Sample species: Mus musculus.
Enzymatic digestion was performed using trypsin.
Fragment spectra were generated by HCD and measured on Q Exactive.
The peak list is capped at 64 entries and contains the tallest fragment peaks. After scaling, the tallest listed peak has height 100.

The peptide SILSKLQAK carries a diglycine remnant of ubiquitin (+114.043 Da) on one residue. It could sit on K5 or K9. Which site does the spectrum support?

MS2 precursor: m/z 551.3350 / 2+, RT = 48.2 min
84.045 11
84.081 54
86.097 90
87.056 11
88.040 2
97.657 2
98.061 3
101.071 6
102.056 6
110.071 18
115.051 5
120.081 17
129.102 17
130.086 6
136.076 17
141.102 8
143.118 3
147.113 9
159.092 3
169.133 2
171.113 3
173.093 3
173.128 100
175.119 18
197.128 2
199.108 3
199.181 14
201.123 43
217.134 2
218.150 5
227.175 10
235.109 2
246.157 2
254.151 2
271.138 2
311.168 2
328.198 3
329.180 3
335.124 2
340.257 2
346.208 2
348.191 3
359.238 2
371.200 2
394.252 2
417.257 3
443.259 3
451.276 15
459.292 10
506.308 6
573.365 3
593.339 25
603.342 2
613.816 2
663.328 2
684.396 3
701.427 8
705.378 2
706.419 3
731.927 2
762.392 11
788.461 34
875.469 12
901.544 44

K5 bears the modification, and the peptide is SILSK(+114.04)LQAK. Localization to K5 is in line with y1 at 147.113, y2 at 218.150 and y4 at 459.292; localization to K9 is not.

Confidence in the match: 0.99
Fragment matches: 84.05 (imm Q-NH3); 84.08 (imm K-NH3); 86.10 (imm L/I); 101.07 (imm Q); 129.10 (y1-H2O); 130.09 (y1-NH3); 147.11 (y1); 173.13 (a2); 199.18 (internal-IL-CO); 201.12 (b2); 218.15 (y2); 227.18 (internal-IL); 328.20 (y3-H2O); 329.18 (y3-NH3); 346.21 (y3); 443.26 (internal-LSK(+114.04)); 451.28 (y7++); 459.29 (y4); 684.40 (y5-NH3); 701.43 (y5); 788.46 (y6); 901.54 (y7)